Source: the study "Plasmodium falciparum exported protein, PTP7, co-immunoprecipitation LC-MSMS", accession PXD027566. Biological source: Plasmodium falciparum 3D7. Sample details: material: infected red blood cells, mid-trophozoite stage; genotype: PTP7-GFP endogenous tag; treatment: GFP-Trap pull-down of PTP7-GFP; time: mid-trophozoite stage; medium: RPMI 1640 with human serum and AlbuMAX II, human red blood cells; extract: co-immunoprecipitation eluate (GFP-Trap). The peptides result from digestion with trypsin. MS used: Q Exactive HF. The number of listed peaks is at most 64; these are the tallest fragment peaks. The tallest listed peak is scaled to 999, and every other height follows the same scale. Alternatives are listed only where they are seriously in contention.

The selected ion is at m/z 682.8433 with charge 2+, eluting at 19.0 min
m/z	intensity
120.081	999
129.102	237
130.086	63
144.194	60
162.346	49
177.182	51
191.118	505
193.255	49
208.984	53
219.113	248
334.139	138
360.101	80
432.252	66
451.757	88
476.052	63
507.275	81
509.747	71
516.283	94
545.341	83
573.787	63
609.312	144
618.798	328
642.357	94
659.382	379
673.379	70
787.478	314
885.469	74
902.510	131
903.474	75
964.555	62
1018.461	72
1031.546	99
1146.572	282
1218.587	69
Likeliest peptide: FADEDKNLREK [confident, 99%]
Modifications: none
Chemical formula: C58H93N17O21
Calculated monoisotopic mass: 1363.6732 Da
Precursor error: -0.8 ppm
Intensity explained: 81%
Bonds covered: 9 of 10
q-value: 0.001
Residues whose order the peaks leave open: R9-E10
Matched peaks:
- imm(F), 120.081
- y1-H2O, 129.102
- y1-NH3, 130.086
- a2, 191.118
- b2, 219.113
- b3, 334.139
- int(DED), 360.101
- y3, 432.252
- y7 2+, 451.757
- y8-H2O 2+, 507.275
- y8 2+, 516.283
- y4, 545.341
- y9 2+, 573.787
- y10 2+, 609.312
- y5-NH3, 642.357
- y5, 659.382
- y6, 787.478
- y7-NH3, 885.469
- y7, 902.510
- y8, 1031.546
- y9, 1146.572
- b10, 1218.587